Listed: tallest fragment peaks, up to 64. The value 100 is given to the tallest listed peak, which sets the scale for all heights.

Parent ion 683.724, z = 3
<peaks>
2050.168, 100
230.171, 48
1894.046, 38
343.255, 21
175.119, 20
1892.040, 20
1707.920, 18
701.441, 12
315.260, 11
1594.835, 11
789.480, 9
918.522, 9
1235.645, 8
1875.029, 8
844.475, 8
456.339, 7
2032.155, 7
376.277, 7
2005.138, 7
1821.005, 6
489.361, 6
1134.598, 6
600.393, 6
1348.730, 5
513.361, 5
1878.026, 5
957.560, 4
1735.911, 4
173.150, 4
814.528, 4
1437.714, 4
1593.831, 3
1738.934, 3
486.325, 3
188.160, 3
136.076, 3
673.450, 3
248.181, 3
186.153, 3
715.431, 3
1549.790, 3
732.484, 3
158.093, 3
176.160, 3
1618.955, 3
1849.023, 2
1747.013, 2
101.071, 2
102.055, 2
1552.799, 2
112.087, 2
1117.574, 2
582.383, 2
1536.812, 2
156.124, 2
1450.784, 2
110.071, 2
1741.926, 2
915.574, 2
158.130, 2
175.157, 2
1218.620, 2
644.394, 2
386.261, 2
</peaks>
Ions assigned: {"101.071": "imm(Q)", "102.055": "imm(E)", "112.087": "imm(R-NH3)", "158.093": "y1-NH3", "175.119": "y1", "230.171": "tag ion", "315.260": "a1", "343.255": "b1", "456.339": "b2", "513.361": "b3", "582.383": "b4-H2O", "600.393": "b4", "673.450": "a5", "701.441": "b5", "789.480": "y4", "814.528": "b6", "915.574": "b7", "918.522": "y5", "1117.574": "y7-NH3", "1134.598": "y7", "1218.620": "y8-NH3", "1235.645": "y8", "1348.730": "y9", "1536.812": "y11", "1593.831": "y12"}
Suggested sequence: [+229.1629]-LLGSTLTSEEK[+229.1629]QER, 99%
Source protein: Actin-related protein 5 (ACTR5, Q9H9F9) | Location: 284-297 | Residues whose order the peaks leave open: S8-E9, K11-E13

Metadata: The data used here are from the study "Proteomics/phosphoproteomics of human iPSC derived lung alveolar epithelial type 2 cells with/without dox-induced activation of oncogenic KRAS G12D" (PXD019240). The specimen is from Homo sapiens. Proteins were cut into peptides with trypsin. The peptides were measured on Q Exactive HF-X. The software merged each recognised isotope cluster into one peak at charge 1.